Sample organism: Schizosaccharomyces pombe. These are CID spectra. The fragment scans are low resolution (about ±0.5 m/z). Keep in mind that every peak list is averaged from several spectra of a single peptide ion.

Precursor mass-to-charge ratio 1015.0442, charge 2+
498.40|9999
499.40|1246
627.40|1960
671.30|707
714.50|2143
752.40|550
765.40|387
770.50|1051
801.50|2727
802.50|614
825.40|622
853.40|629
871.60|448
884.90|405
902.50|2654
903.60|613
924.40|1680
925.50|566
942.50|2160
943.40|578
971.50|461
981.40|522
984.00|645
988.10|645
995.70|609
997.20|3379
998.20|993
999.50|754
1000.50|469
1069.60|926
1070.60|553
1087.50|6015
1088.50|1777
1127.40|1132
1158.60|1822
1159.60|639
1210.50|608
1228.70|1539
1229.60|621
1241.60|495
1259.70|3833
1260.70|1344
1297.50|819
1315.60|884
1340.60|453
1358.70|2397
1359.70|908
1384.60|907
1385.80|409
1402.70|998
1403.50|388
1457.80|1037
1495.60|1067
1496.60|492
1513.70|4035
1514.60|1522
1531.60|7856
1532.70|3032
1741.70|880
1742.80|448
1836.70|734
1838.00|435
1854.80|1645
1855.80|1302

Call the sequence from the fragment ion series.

Precursor (2+) at m/z 1015.0442: neutral mass 2028.074 Da.

y series, read from the C-terminus, beginning at water plus a proton (19.018):
y ion 498.40: +479.38 = an unassigned stretch
y ion 627.40: +129.00 = E
y ion 714.50: +87.10 = S
y ion 801.50: +87.00 = S
y ion 902.50: +101.00 = T
y ion 1087.50: +185.00 = tentatively A + N, or G + K/Q, order unknown
y ion 1158.60: +71.10 = A
y ion 1259.70: +101.10 = T
y ion 1358.70: +99.00 = V
y ion 1457.80: +99.10 = V
Subtract the last y ion from the whole peptide (MH+): 571.28 = an unassigned stretch

Reading the b ions from the N-terminus, with a proton (1.007) as the start:
b ion 671.30: +670.29 = an unassigned stretch
b ion 770.50: +99.20 = V
b ion 871.60: +101.10 = T
b ion 942.50: +70.90 = A
b ion 999.50: +57.00 = G
b ion 1127.40: +127.90 = K/Q
b ion 1228.70: +101.30 = T
b ion 1315.60: +86.90 = S
b ion 1402.70: +87.10 = S
b ion 1531.60: +128.90 = E
b ion 1741.70: +210.10 = tentatively L/I + P, order unknown
b ion 1854.80: +113.10 = L/I
From the end of the b ladder to the whole peptide (MH+, less water): 156.27 = R

From these steps alone: <gap 571.28>VVTAG(K/Q)TSSE<gap 210.10>LR. L = Leu or Ile.

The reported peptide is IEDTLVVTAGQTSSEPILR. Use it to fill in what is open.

571.28: IEDTL, 571.285 by calculation
210.10: PI, 210.137 by calculation
Calculated mass 2028.074 Da; observed 2028.074 Da.

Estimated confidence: high
Peak assignments:
y4 498.40
y4 isotope 499.40
y5 627.40
b6 671.30
y6 714.50
b7-H2O 752.40
b7 770.50
y7 801.50
y7 isotope 802.50
b8-H2O 853.40
b8 871.60
y8 902.50
y8 isotope 903.60
b9-H2O 924.40
b9-H2O isotope 925.50
b9 942.50
b9 isotope 943.40
a10 971.50
b10-H2O 981.40
b10 999.50
b10 isotope 1000.50
y10-H2O 1069.60
y10 1087.50
y10 isotope 1088.50
b11 1127.40
y11 1158.60
y11 isotope 1159.60
b12-H2O 1210.50
b12 1228.70
b12 isotope 1229.60
y12-H2O 1241.60
y12 1259.70
y12 isotope 1260.70
b13-H2O 1297.50
b13 1315.60
y13-H2O 1340.60
y13 1358.70
y13 isotope 1359.70
b14-H2O 1384.60
b14 1402.70
b14 isotope 1403.50
y14 1457.80
b15-H2O 1513.70
b15-H2O isotope 1514.60
b15 1531.60
b15 isotope 1532.70
b17 1741.70
b17 isotope 1742.80
b18-NH3 1838.00
b18 1854.80
b18 isotope 1855.80